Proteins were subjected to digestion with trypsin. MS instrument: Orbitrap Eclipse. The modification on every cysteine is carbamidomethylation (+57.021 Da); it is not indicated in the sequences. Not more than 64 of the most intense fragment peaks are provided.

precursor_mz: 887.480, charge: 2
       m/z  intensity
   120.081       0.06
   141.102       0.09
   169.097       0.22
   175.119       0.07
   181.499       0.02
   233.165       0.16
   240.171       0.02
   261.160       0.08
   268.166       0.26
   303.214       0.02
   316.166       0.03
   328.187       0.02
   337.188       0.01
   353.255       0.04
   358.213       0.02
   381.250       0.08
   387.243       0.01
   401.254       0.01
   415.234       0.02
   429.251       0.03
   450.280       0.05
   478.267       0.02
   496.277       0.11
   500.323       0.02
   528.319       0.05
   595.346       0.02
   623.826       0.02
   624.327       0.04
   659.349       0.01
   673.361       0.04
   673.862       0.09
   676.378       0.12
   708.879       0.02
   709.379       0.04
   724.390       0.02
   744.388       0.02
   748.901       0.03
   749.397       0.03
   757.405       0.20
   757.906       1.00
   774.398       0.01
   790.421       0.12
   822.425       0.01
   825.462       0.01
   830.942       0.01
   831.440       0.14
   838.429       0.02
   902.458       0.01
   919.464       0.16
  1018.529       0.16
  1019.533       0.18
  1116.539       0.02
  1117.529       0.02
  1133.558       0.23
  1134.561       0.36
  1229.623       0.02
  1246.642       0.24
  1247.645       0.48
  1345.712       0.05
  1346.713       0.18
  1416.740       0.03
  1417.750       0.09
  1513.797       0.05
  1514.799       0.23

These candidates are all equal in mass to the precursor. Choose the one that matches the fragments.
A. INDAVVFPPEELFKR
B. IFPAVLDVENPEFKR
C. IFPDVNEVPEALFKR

Answer: B
The counts of b and y ions that match are 4 for A, 21 for B and 10 for C.

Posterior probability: 0.99
Fragment assignments: {"imm(F)": 120.081, "y_1": 175.119, "a_2": 233.165, "b_2": 261.160, "int(PAV)": 268.166, "y_2": 303.214, "int(FPA)": 316.166, "int(VLD)": 328.187, "b_3": 358.213, "int(PAVL)": 381.250, "a_4": 401.254, "int(FPAV)": 415.234, "b_4": 429.251, "y_3": 450.280, "int(PAVLD)": 496.277, "a_5": 500.323, "b_5": 528.319, "int(PAVLDV)": 595.346, "y_10++": 623.826, "y_5-NH3": 659.349, "y_11++": 673.361, "y_5": 676.378, "y_12++": 708.879, "y_13++": 757.405, "y_6": 790.421, "y_14-NH3++": 822.425, "y_14++": 830.942, "y_7": 919.464, "y_8": 1018.529, "y_8 isotope": 1019.533, "y_9-NH3": 1116.539, "y_9": 1133.558, "y_10-NH3": 1229.623, "y_10": 1246.642, "y_11": 1345.712, "y_12": 1416.740, "y_13": 1513.797}